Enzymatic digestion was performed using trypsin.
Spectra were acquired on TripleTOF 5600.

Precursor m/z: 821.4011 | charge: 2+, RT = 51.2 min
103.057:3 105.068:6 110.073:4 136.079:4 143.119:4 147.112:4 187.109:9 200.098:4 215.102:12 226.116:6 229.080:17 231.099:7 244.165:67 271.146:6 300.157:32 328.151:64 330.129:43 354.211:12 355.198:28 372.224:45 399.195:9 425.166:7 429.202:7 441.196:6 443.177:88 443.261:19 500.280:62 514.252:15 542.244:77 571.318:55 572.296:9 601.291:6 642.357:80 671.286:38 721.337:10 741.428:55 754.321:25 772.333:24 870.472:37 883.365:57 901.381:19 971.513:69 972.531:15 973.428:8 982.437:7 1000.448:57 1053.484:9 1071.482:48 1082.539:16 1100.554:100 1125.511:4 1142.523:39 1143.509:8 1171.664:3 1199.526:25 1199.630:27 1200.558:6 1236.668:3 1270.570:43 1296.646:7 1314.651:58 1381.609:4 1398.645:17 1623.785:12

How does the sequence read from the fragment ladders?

Precursor record: m/z 821.4011 | charge 2+ | neutral mass 1640.788 Da.

y-ion ladder, read starting at the C-terminus, from H2O plus a proton (19.018):
y1 147.112: +128.094 = K
y2 244.165: +97.053 = P
y3 372.224: +128.059 = Q
y4 443.261: +71.037 = A
y5 500.280: +57.019 = G
y6 571.318: +71.038 = A
y7 642.357: +71.039 = A
y8 741.428: +99.071 = V
y9 870.472: +129.044 = E
y10 971.513: +101.041 = T
y11 1100.554: +129.041 = E
y12 1199.630: +99.076 = V
y13 1314.651: +115.021 = D
How far from the last y ion to MH+? 327.14 = an open gap

Here is the b series, read from the N-terminus and starting from a proton (1.007):
b2 229.080: +228.073 = tentatively N + N
b3 328.151: +99.071 = V
b4 443.177: +115.026 = D
b5 542.244: +99.067 = V
b6 671.286: +129.042 = E
b7 772.333: +101.047 = T
b8 901.381: +129.048 = E
b9 1000.448: +99.067 = V
b10 1071.482: +71.034 = A
b11 1142.523: +71.041 = A
b12 1199.526: +57.003 = G
b13 1270.570: +71.044 = A
b14 1398.645: +128.075 = Q
Step from the last b ion to MH+ less water: 225.14 = a gap, perhaps K + P

These steps get as far as <228.073>VDVETEVAAGAQPK, leaving the gaps open.

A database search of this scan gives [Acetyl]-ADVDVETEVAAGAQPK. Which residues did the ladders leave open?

The gap of 228.073 is [Acetyl]-AD, calculated 228.075.
Its calculated mass is 1640.789 Da, and the precursor gives 1640.788.

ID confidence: 0.99
Ion assignments:
y1 +K 147.11
y2 +P 244.17
y3 +Q 372.22
y4 +A 443.26
y5 +G 500.28
y6 +A 571.32
y7 +A 642.36
y8 +V 741.43
y9 +E 870.47
y10 +T 971.51
y11 +E 1100.55
y12 +V 1199.63
y13 +D 1314.65
b2 +[Acetyl]-AD 229.08
b3 +V 328.15
b4 +D 443.18
b5 +V 542.24
b6 +E 671.29
b7 +T 772.33
b8 +E 901.38
b9 +V 1000.45
b10 +A 1071.48
b11 +A 1142.52
b12 +G 1199.53
b13 +A 1270.57
b14 +Q 1398.65
y3-H2O 354.21
y3-NH3 355.20
y11-H2O 1082.54
y13-H2O 1296.65
b4-H2O 425.17
b7-H2O 754.32
b8-H2O 883.37
b9-H2O 982.44
b10-H2O 1053.48
b14-NH3 1381.61
a3 300.16
a5 514.25
internal-DV-CO 187.11
internal-DV 215.10
internal-QP 226.12
internal-ET 231.10
internal-DVD 330.13